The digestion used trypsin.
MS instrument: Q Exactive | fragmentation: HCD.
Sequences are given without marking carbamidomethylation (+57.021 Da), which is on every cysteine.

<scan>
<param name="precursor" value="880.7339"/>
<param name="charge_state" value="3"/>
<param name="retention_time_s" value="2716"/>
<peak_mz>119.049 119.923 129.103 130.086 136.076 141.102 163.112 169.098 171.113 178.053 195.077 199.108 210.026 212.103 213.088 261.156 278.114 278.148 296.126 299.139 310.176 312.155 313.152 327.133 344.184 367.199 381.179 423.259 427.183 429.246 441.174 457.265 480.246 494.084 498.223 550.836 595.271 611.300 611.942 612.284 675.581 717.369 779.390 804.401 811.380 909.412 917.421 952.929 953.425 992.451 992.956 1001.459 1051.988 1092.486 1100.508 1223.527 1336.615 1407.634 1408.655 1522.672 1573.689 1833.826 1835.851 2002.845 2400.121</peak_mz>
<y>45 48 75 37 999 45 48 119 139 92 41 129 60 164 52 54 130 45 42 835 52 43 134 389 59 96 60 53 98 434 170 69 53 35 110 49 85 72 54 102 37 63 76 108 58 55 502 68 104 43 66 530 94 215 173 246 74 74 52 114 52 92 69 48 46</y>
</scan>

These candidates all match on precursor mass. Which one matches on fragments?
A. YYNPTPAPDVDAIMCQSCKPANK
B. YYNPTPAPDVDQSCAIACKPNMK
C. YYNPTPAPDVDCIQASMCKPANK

Choose A, YYNPTPAPDVDAIMCQSCKPANK. The number of matched b and y ions is 18 for A, 11 for B and 14 for C.

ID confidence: 99%
Fragment matches:
129.103 y1-H2O
130.086 y1-NH3
136.076 immonium Y
141.102 internal-PA-CO
169.098 internal-PA
171.113 internal-PT-CO
199.108 internal-PT
212.103 internal-NP
213.088 internal-PD
261.156 y2
278.114 internal-YN
299.139 a2
312.155 internal-PDV
313.152 internal-NPT
327.133 b2
367.199 internal-PTPA
381.179 internal-PAPD
427.183 internal-PDVD
429.246 y4
441.174 b3
480.246 internal-PAPDV
595.271 internal-PAPDVD
611.300 internal-PDVDAI
717.369 y6
804.401 y7
811.380 y14 2+
917.421 y16 2+
952.929 y17 2+
953.425 y17 2+ M+1
992.451 y18-H2O 2+
992.956 y18-NH3 2+
1001.459 y18 2+
1051.988 y19 2+
1092.486 y9
1100.508 y20 2+
1223.527 y10
1336.615 y11
1407.634 y12
1522.672 y13
1833.826 y16